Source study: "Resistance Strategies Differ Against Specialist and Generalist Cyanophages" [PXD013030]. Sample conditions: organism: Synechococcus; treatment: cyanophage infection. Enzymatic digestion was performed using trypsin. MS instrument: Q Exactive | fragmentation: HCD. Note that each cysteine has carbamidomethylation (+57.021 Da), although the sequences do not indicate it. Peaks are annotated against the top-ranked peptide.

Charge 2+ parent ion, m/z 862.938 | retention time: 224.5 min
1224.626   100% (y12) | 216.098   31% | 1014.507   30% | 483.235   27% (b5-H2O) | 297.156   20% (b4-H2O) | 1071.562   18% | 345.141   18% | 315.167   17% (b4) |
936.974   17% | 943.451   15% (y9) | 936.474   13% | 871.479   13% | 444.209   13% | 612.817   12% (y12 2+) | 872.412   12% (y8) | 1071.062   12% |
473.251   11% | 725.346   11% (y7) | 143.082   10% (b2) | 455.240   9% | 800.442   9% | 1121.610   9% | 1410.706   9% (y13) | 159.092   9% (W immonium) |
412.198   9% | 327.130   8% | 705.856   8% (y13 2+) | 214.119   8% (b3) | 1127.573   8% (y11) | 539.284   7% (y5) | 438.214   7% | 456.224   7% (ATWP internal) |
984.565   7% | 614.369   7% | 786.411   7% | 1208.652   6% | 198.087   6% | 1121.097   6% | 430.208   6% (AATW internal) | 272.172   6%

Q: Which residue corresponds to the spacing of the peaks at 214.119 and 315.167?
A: The distance between the peaks is 101.048, which fits the residue mass of threonine (T), 101.048.

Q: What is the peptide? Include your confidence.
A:
  AAATWPLAAFGEFTSGK: secure

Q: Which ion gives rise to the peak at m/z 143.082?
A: At m/z 143.082: b2, corresponding to the first 2 residues (AA), charge 1+.

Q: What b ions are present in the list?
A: b2, b3 and b4.

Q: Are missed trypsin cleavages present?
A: None present.